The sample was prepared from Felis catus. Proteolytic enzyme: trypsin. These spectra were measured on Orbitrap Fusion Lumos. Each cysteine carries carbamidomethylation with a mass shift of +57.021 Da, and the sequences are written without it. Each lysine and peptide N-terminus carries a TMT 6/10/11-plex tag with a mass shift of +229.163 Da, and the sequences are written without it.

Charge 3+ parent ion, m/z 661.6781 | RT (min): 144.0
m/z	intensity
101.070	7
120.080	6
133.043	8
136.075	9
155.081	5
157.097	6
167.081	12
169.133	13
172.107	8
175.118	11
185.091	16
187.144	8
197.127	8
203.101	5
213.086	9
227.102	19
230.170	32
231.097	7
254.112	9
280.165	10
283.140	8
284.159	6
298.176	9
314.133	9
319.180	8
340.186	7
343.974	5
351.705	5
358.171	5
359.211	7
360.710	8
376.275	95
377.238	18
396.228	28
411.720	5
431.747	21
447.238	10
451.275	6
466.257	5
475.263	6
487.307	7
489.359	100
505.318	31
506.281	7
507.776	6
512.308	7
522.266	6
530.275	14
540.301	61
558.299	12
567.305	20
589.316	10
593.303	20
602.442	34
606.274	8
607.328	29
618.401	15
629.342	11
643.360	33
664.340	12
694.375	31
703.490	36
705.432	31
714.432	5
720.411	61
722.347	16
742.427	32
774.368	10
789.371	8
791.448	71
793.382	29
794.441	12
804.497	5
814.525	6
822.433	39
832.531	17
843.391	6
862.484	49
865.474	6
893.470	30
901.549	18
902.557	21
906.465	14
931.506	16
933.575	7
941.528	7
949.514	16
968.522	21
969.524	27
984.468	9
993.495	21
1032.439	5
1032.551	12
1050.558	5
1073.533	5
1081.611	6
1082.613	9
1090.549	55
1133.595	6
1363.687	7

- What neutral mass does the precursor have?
  1982.012 Da [(m/z − 1.00728) × 3].

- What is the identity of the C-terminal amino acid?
  The residue is arginine (R).

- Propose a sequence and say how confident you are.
  #1 FYPGQAPSLAEAFAER, probability 99%

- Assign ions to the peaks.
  {"101.07": "immonium Q", "120.08": "immonium F", "136.08": "immonium Y", "175.12": "y1", "230.17": "cleaved tag", "280.17": "int(PSL-H2O)", "283.14": "int(PGQ)", "298.18": "int(PSL)", "358.17": "y3-NH3", "377.24": "b1", "512.31": "a2", "522.27": "y4", "540.30": "b2", "593.30": "y5", "694.38": "b4", "722.35": "y6", "793.38": "y7", "794.44": "a5", "822.43": "b5", "865.47": "a6", "893.47": "b6", "906.47": "y8", "993.50": "y9", "1073.53": "y10-NH3", "1090.55": "y10"}
Likely also present: EFTLAASTTETLLK/3 at m/z 661.72, with y1 376.28, y2 489.36, b2 506.28, y3 602.44, b3 607.33, y4 703.49, b4 720.41, b5 791.45, y5 832.53, b6 862.48, y6 933.58, b7 949.51, b8 1050.56